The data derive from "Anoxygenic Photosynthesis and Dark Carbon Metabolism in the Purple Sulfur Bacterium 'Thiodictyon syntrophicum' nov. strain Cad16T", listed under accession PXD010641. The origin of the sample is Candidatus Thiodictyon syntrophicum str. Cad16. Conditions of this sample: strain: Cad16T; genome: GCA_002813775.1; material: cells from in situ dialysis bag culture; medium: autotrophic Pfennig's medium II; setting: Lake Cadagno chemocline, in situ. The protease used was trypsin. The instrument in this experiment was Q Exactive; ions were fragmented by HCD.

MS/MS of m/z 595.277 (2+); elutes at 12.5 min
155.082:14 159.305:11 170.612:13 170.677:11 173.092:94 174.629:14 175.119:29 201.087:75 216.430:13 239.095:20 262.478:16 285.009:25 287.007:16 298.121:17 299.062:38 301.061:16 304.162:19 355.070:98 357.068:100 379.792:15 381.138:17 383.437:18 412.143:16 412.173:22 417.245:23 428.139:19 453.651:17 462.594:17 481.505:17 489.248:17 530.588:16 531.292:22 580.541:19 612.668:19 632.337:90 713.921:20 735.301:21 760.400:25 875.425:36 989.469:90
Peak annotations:
  175.119 y1
  304.162 y2
  417.245 y3
  531.292 y4
  632.337 y5
  760.400 y6
  875.425 y7
  989.469 y8
  201.087 b2
  412.143 b4-18
  173.092 a2
Peptide call: AENDQTNLER, 99%
Modified residues: none; Chemical formula: C46H76N16O21; Source protein: Protein-export protein SecB (secB, A0A2K8U282); Organism: Candidatus Thiodictyon; Precursor neutral mass: 1188.539 Da